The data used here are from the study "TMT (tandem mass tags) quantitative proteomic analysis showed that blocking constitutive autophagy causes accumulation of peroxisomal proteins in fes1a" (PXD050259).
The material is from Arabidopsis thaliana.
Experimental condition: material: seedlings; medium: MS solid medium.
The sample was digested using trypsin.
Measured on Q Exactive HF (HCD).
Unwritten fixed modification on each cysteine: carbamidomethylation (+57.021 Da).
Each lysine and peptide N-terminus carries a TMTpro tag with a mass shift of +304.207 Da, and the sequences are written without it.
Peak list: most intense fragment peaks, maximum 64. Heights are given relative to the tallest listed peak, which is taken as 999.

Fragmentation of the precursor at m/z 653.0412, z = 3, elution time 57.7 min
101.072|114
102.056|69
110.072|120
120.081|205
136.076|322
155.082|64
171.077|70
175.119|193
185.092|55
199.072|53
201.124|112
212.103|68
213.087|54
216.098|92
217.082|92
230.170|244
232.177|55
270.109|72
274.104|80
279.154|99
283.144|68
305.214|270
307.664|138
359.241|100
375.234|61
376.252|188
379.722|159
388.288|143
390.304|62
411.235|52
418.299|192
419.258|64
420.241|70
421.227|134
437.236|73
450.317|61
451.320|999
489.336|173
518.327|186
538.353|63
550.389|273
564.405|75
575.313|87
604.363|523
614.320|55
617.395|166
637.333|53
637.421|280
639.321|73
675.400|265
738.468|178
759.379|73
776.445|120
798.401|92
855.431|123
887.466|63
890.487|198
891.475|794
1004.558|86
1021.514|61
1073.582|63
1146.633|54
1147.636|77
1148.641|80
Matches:
1. ALDATDLSQTSVK (0.99)
Elemental formula: C72[13C]14H147N17[15N]4O29 | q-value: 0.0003 | Observed mass: 1956.102 Da | Stretches of unproven order: S8-Q9
Marked peaks: y1 at 451.320 | b6 at 891.475 | b3 at 604.363 | y3 at 637.421 | y2 at 550.389 | tag ion at 305.214 | b4 at 675.400 | b1 at 376.252 | y4 at 738.468 | b2 at 489.336 | b5 at 776.445 | imm. Q at 101.072 | internal-LS at 201.124 | internal-TD at 217.082 | internal-SQ at 216.098 | b7 at 1004.558 | b8-H2O at 1073.582 | internal-TD-H2O at 199.072